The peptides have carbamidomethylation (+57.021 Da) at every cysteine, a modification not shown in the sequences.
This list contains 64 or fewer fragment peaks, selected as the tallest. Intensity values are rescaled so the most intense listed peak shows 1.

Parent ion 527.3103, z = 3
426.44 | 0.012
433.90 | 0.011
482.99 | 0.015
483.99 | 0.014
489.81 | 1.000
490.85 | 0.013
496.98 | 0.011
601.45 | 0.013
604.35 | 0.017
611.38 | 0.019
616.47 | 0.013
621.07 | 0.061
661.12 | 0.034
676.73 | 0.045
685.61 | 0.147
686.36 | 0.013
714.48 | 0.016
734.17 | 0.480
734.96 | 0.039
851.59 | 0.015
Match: IPEYLIHLQNVLK, very strong, 99%
PTMs: none | Formula: C75H122N18O19 | Error: -2.7 ppm | Matched intensity: 89% | Backbone bonds with an ion: 4 of 12
Ion assignments:
ion	m/z
y12+++	489.81
y12++	734.17
y11++	685.61
y10++	621.07
y11-H2O++	676.73
b11++	661.12

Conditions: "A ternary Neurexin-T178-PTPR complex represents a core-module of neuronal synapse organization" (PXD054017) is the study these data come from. Species listed for the study: Mus musculus and Rattus norvegicus. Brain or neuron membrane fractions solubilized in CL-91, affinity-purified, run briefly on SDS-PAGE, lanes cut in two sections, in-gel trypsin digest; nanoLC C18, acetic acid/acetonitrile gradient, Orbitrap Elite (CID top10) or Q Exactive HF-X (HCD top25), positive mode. Proteins were cut into peptides with trypsin. Fragmentation = CID. The fragment scans are low resolution (about ±0.5 m/z).